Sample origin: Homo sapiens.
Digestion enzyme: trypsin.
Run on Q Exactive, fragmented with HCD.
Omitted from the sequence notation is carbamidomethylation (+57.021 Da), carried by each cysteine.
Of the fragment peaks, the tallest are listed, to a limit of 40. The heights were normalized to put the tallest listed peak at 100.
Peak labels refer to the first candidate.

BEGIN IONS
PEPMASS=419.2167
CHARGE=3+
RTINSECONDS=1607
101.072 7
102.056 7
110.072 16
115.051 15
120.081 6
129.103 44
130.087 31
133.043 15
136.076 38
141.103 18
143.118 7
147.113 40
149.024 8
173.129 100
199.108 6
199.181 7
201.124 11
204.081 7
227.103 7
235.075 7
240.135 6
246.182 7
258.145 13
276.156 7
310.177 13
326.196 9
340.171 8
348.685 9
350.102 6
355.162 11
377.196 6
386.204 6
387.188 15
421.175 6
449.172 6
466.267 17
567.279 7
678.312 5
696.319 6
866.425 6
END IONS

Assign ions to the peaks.
y1+ +K 147.113
y2+ +Y 310.177
y4+ +GV 466.267
b2+ +M[+15.9949]S 235.075
b3+ +D 350.102
b4+ +V 449.172
y1-H2O+ 129.103
y1-NH3+ 130.087
a4+ 421.175
imm. Y 136.076

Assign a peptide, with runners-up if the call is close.
M[+15.9949]SDVVK[+114.0429]GVYK
Reliability: 99%

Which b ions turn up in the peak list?
b2, b3 and b4.

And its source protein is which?
La-related protein 4 (LARP4, Q71RC2), residues 504 to 513.

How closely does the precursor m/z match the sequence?
m/z calculated: 419.2166. Resulting error: +0.4 ppm.